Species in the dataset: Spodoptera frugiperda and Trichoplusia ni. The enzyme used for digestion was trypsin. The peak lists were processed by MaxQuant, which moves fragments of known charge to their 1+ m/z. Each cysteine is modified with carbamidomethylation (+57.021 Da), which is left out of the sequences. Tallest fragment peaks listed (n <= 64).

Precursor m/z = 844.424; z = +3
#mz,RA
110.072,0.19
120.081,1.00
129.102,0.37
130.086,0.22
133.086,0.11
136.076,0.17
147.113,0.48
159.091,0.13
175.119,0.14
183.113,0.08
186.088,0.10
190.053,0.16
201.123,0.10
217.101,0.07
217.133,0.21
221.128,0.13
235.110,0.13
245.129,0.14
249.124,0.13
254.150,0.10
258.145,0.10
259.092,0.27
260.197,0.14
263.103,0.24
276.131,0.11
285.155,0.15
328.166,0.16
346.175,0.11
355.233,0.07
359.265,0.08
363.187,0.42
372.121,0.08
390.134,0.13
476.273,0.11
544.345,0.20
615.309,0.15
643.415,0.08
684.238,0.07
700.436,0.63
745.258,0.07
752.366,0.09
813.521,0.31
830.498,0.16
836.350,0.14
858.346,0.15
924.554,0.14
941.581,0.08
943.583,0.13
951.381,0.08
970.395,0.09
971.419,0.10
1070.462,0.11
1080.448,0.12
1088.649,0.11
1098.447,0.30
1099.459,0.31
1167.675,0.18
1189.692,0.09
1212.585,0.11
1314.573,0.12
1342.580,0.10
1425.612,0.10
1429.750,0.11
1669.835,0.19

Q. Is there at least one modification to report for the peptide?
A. No modification to report.

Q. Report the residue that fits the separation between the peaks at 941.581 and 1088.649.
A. That is a gap of 147.068, so it matches phenylalanine (F) (residue mass 147.068).

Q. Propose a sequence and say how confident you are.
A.
#1 FDSSFDRDQPFTFQIGVGQVIK (confidence 0.99)

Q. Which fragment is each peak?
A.
* 120.081 = immonium F
* 129.102 = y1-H2O
* 130.086 = y1-NH3
* 147.113 = y1
* 186.088 = GQ internal
* 217.133 = PF-CO internal
* 221.128 = FT-CO internal
* 235.110 = a2
* 245.129 = PF internal
* 249.124 = FT internal
* 260.197 = y2
* 263.103 = b2
* 285.155 = VGQ internal
* 328.166 = PFT-H2O internal
* 346.175 = PFT internal
* 359.265 = y3
* 544.345 = y5
* 643.415 = y6
* 700.436 = y7
* 813.521 = y8
* 924.554 = y9-NH3
* 941.581 = y9
* 970.395 = b8
* 1070.462 = a9
* 1080.448 = b9-H2O
* 1088.649 = y10
* 1098.447 = b9
* 1099.459 = b9 isotope
* 1189.692 = y11
* 1314.573 = a11
* 1342.580 = b11
* 1425.612 = b12-H2O

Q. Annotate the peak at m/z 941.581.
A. m/z 941.581, ion y9, the last 9 residues (QIGVGQVIK), charge 1+.

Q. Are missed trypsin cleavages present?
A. After R7; 1 in total.

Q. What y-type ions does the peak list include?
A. y1, y2, y3, y5, y6, y7, y8, y9, y10 and y11.